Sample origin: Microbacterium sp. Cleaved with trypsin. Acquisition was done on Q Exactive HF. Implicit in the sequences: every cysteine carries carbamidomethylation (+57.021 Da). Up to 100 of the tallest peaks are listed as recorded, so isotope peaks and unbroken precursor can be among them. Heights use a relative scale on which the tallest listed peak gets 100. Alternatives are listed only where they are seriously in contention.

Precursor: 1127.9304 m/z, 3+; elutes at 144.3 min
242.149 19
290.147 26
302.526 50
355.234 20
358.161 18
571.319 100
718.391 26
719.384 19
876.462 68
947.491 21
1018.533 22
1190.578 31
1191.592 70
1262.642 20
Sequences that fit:
#1 AVALLGYTHAALLDEIVDALAAGDAASAFPAIDR - 0.90
Modified residues: none
Molecular formula: C152H241N39O48
Matched intensity: 69%
Backbone bonds with an ion: 9 of 33
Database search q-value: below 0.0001
Matched peaks: b3 (242.149), y2 (290.147), b4 (355.234), int LDE (358.161), y5 (571.319), y6 (718.391), y8 (876.462), y9 (947.491), y10 (1018.533), y12 (1190.578)